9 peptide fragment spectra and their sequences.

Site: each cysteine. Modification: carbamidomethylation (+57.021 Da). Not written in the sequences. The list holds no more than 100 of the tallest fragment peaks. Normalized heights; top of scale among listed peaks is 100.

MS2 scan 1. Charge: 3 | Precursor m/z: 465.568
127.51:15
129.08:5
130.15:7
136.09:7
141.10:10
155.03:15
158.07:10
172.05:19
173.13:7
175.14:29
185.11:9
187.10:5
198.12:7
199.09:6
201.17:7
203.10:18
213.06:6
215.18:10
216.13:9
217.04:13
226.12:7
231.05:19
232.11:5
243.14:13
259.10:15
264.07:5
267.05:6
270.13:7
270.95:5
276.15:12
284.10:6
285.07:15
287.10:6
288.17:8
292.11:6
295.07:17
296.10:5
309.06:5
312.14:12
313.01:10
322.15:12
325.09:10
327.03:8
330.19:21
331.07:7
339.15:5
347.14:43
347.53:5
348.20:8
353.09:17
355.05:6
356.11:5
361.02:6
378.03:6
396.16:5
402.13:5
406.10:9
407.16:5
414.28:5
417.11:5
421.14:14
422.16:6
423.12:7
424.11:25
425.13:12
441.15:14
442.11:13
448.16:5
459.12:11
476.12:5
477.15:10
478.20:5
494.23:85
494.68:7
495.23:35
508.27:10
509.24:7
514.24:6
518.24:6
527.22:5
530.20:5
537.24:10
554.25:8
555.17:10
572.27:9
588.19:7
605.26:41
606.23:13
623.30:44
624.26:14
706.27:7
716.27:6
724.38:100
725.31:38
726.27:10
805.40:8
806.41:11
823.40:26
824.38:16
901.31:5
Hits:
1) GNASEIVTEFATR	99%
Modifications: none; Matched intensity: 49%; Residues the ladder does not order: G1-N2, S4-E5
Peak labels:
- y6, 724.38
- y4, 494.23
- y5, 623.30
- y3, 347.14
- y5-H2O, 605.26
- y6 isotope, 725.31
- y1, 175.14
- y7, 823.40
- b4 or y3-NH3, 330.19
- b2, 172.05
- y7 isotope, 824.38
- b2-NH3, 155.03
- y2-NH3, 259.10
- y5 isotope, 624.26
- b5-H2O, 441.15
- b3, 243.14
- b4-H2O or y5^2, 312.14
- y2, 276.15
- b5, 459.12
- y7-NH3, 806.41
- y1-NH3, 158.07
- a3, 215.18
- b6, 572.27
- b6-H2O, 554.25
- b9, 901.31

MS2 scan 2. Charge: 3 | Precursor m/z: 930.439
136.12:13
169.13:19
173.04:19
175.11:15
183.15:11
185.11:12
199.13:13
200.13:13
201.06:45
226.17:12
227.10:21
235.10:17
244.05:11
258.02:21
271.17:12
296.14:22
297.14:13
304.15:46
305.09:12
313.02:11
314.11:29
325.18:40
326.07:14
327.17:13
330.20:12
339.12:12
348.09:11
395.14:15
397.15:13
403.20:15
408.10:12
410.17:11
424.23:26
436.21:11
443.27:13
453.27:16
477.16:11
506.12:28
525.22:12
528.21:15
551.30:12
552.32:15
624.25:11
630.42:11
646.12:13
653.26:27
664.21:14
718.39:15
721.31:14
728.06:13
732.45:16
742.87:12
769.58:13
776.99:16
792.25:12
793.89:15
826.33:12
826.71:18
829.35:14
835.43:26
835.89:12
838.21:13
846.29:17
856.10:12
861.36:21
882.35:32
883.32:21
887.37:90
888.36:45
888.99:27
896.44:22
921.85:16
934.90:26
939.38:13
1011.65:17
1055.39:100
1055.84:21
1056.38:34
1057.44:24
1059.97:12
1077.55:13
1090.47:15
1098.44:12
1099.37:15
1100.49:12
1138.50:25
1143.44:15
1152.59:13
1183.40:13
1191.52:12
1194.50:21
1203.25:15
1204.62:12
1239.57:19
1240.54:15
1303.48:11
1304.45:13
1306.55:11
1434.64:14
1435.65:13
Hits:
1) EALAGPVQVAYCVQTM(ox)PAPHFSDER	90%
Modifications: oxidation on M16; Matched intensity: 31%; Residues the ladder does not order: E1-A2, G5-Y11, V13-Q14, T15-M16, P17-A18, P19-H20, S22-D23
Peak labels:
- y9, 1055.39
- y7, 887.37
- y2, 304.15
- y7 isotope, 888.36
- b2, 201.06
- b3, 314.11
- y4, 506.12
- y5, 653.26
- b5-H2O, 424.23
- b3-H2O, 296.14
- a2, 173.04
- y14^2, 846.29
- y1, 175.11
- y21^2, 1203.25
- y9^2, 528.21
- imm Y, 136.12
- b12^2, 630.42
- y11, 1303.48

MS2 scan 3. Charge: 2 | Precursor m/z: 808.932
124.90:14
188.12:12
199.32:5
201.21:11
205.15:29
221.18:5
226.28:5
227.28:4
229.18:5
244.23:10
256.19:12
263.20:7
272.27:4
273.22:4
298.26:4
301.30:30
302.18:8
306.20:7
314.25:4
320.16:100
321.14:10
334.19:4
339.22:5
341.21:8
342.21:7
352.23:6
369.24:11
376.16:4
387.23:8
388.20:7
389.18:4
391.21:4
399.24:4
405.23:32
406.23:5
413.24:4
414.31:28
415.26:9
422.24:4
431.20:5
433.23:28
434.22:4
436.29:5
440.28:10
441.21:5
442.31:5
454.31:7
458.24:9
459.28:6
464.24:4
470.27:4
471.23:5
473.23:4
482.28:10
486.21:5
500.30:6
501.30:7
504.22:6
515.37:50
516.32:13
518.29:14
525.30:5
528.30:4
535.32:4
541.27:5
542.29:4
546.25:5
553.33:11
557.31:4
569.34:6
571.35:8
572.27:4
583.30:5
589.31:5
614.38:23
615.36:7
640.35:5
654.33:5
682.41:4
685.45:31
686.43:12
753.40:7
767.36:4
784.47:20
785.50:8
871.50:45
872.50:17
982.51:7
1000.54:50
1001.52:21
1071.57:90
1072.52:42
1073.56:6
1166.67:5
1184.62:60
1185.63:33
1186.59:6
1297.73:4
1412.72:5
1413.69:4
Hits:
1) GM(ox)DILAESVAVTLGPK	99%
Modifications: oxidation on M2; Matched intensity: 68%; Residues the ladder does not order: G1-M2, P15-K16
Peak labels:
- b3, 320.16
- y11, 1071.57
- y12, 1184.62
- y5, 515.37
- y10, 1000.54
- y9, 871.50
- y11 isotope, 1072.52
- y12 isotope, 1185.63
- a4, 405.23
- y7, 685.45
- y3, 301.30
- b2, 205.15
- y4, 414.31
- b4, 433.23
- y6, 614.38
- y10 isotope, 1001.52
- y8, 784.47
- y9 isotope, 872.50
- a5, 518.29
- y5 isotope, 516.32
- y7 isotope, 686.43
- y2, 244.23
- y8 isotope, 785.50
- y6 isotope, 615.36
- y10-H2O, 982.51
- y14, 1412.72
- y2-H2O, 226.28
- a6, 589.31
- b5, 546.25
- y9^2, 436.29
- y12-H2O, 1166.67
- b4 isotope, 434.22
- y14 isotope, 1413.69
- y13, 1297.73
- b5-H2O, 528.30

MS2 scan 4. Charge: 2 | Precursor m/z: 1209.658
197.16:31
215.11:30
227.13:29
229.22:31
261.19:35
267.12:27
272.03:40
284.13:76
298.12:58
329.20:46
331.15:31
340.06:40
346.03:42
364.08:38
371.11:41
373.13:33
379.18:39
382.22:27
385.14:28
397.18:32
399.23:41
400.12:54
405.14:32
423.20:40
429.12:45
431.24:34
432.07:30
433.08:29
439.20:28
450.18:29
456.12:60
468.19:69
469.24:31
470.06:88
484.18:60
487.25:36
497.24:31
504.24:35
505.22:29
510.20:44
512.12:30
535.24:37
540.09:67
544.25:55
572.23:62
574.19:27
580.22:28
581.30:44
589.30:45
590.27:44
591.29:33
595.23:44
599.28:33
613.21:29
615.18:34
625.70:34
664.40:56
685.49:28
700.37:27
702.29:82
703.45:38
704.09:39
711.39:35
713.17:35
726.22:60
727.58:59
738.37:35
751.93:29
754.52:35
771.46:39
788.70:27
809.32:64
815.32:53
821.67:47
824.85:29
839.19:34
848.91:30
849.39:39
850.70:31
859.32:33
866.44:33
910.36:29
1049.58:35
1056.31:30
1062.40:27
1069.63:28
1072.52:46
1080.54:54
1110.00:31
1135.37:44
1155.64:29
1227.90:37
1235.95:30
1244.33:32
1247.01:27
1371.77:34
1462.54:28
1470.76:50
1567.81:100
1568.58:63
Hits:
1) TTSTLLFSPVEADLQLLTNNLK	90%
Modifications: none; Matched intensity: 13%; Residues the ladder does not order: T1-L5, L6-S8, E11-Q15, T18-K22
Peak labels:
- y14, 1567.81
- y6, 702.29
- y7, 815.32
- y13, 1470.76
- y5, 589.30
- y6 isotope, 703.45
- b5, 504.24
- y12, 1371.77
- b4-H2O, 373.13
- b6-H2O, 599.28

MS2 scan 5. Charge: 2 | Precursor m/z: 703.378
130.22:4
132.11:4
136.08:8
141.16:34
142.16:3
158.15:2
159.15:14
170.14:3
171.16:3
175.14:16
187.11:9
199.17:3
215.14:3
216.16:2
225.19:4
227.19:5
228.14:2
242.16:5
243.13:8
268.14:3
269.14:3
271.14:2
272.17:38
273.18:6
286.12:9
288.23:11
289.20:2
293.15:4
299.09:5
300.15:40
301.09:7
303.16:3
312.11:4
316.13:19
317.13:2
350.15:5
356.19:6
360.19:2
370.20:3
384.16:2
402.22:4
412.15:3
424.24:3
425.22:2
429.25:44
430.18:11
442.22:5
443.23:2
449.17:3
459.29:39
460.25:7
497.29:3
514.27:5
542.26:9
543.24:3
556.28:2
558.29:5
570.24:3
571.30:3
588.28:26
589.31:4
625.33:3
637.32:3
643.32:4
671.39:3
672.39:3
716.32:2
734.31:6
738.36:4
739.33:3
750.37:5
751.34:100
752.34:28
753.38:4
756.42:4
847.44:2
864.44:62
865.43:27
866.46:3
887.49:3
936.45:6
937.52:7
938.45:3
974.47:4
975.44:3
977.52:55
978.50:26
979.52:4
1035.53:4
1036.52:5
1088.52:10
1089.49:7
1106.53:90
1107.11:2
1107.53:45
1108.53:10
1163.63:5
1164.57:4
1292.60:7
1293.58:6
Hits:
1) IWELIYEGVQR	99%
Modifications: none; Matched intensity: 67%; Residues the ladder does not order: none
Peak labels:
- y6, 751.34
- y9, 1106.53
- y7, 864.44
- y8, 977.52
- b3, 429.25
- b2, 300.15
- y4, 459.29
- a2, 272.17
- y6 isotope, 752.34
- y7 isotope, 865.43
- y8 isotope, 978.50
- y5, 588.28
- y1, 175.14
- imm W, 159.15
- b3 isotope, 430.18
- y9-H2O, 1088.52
- b4, 542.26
- y2-NH3, 286.12
- imm Y, 136.08
- y10, 1292.60
- y4 isotope, 460.25
- y6-NH3, 734.31
- y10 isotope, 1293.58
- a4, 514.27
- y4-NH3, 442.22
- y5 isotope, 589.31
- y3, 402.22
- y5-H2O, 570.24
- b4 isotope, 543.24
- y2, 303.16
- b5-H2O, 637.32
- y1-NH3, 158.15
- y7-NH3, 847.44

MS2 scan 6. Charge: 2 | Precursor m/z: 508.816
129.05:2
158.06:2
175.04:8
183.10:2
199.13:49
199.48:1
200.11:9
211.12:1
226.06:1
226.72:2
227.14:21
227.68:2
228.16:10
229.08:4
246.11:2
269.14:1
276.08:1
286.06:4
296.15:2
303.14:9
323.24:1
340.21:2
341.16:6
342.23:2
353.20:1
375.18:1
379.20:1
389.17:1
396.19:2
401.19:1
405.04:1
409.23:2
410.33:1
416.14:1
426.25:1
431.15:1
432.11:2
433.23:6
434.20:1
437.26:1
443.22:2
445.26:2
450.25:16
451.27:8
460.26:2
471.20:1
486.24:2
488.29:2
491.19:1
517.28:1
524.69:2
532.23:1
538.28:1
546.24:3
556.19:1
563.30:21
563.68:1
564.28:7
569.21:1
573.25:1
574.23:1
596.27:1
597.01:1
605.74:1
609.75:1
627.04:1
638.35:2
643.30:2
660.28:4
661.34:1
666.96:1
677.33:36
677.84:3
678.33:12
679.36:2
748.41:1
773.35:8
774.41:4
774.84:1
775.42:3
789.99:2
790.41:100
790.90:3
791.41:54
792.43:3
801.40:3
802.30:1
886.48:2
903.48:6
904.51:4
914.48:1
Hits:
1) LILNLFGAR	99%
Modifications: none; Matched intensity: 60%; Residues the ladder does not order: none
Peak labels:
- y7, 790.41
- a2, 199.13
- y6, 677.33
- y5, 563.30
- b2, 227.14
- y4, 450.25
- y3, 303.14
- y7-NH3, 773.35
- y1, 175.04
- y4-NH3, 433.23
- y8, 903.48
- y8 isotope, 904.51
- y7-NH3 isotope, 774.41
- y6-NH3, 660.28
- y3-NH3, 286.06
- y5-NH3, 546.24
- b3, 340.21
- y1-NH3, 158.06
- y2, 246.11
- y6-NH3 isotope, 661.34
- y4-NH3 isotope, 434.20

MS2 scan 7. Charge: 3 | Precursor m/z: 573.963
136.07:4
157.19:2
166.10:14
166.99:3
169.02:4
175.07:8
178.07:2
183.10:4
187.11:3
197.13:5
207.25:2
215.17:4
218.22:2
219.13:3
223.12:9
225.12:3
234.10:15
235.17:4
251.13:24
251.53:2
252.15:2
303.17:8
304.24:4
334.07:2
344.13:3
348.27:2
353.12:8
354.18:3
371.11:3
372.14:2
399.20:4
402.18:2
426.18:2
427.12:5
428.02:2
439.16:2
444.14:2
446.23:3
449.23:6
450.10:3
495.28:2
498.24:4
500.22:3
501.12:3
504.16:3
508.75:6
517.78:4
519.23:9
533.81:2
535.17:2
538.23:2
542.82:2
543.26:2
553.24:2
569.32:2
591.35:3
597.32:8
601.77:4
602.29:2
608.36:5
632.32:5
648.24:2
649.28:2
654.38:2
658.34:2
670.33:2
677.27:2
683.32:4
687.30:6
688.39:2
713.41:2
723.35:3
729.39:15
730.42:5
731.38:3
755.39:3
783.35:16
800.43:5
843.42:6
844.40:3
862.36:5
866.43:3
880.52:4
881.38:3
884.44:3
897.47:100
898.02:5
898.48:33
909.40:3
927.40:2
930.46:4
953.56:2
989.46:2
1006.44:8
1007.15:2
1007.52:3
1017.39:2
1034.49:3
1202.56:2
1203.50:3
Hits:
1) ELQM(ox)PVYNPLTDKR	99%
Modifications: oxidation on M4; Matched intensity: 17%; Residues the ladder does not order: E1-Q3, T11-D12
Peak labels:
- y6, 729.39
- y4, 519.23
- b3-H2O, 353.12
- y2, 303.17
- y8, 1006.44
- y1, 175.07
- y7, 843.42
- y6 isotope, 730.42
- y5, 632.32
- imm Y, 136.07
- b4-H2O, 500.22
- b3, 371.11
- b2-H2O, 225.12
- y7 isotope, 844.40
- y9^2, 553.24
- y10, 1202.56

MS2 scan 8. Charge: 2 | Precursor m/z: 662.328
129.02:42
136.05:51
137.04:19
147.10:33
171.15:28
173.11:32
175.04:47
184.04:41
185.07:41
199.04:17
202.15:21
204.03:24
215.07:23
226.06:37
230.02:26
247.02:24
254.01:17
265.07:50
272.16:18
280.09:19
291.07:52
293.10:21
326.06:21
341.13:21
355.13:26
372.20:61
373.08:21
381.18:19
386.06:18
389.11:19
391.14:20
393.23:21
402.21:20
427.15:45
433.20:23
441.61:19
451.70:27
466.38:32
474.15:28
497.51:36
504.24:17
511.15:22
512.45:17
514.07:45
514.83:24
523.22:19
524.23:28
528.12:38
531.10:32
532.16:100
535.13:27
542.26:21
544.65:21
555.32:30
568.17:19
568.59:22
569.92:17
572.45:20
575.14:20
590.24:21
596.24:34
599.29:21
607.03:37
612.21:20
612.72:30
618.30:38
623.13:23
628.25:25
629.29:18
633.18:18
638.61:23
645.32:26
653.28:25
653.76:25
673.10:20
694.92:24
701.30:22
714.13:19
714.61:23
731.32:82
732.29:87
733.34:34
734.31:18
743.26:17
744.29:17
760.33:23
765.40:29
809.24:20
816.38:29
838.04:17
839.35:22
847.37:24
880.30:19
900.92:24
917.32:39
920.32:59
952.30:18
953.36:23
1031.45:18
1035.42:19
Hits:
1) QTLTDM(ox)LDVSGK	90%
Modifications: oxidation on M6; Matched intensity: 14%; Residues the ladder does not order: Q1-T2, L3-T4, L7-V9
Peak labels:
- y3, 291.07
- b4-NH3, 427.15
- y1-H2O, 129.02
- y6, 618.30
- y1, 147.10
- y7, 765.40
- b2, 230.02
- parent-H2O^2, 653.28
- y2, 204.03
- a2, 202.15
- b3-NH3, 326.06
- b5-NH3, 542.26
- y8, 880.30

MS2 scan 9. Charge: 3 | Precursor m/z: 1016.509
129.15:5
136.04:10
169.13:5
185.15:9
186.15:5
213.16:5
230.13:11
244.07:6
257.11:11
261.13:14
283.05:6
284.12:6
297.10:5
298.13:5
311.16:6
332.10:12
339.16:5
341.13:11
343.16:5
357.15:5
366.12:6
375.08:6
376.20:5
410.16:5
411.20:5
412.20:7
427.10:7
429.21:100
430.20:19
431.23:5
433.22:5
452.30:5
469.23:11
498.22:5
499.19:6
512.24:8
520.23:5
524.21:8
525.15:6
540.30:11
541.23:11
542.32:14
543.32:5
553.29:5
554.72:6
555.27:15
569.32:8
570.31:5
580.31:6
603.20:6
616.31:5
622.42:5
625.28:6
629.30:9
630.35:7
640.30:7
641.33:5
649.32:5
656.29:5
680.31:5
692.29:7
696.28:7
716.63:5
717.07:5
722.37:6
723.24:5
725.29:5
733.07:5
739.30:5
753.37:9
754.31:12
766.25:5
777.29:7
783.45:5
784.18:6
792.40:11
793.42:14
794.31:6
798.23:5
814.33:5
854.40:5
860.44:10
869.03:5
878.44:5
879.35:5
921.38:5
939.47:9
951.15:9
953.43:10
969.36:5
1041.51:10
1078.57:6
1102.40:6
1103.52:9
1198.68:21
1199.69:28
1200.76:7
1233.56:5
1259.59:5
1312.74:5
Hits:
1) IVQQAGGVGLNAATSADYTQYFYSLPANK	90%
Modifications: none; Matched intensity: 38%; Residues the ladder does not order: I1-V2, G6-V8, G9-Y21, N28-K29
Peak labels:
- y4, 429.21
- y4 isotope, 430.20
- y2, 261.13
- b9-NH3, 793.42
- y5, 542.32
- y3, 332.10
- y7, 792.40
- b3, 341.13
- b5, 540.30
- b4, 469.23
- imm Y, 136.04
- y8, 939.47
- y6, 629.30
- b8, 753.37
- a2, 185.15
- a6, 569.32
- a5, 512.24
- y4-NH3, 412.20
- b6-NH3, 580.31
- y2-NH3, 244.07
- b9-NH3 isotope, 794.31
- y5 isotope, 543.32
- b2, 213.16

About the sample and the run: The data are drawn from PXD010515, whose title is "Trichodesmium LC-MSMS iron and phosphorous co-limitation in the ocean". Sample species: Trichodesmium erythraeum IMS101. Protease: trypsin. MS instrument: Orbitrap Fusion. Fragment m/z values are accurate only to about 0.5.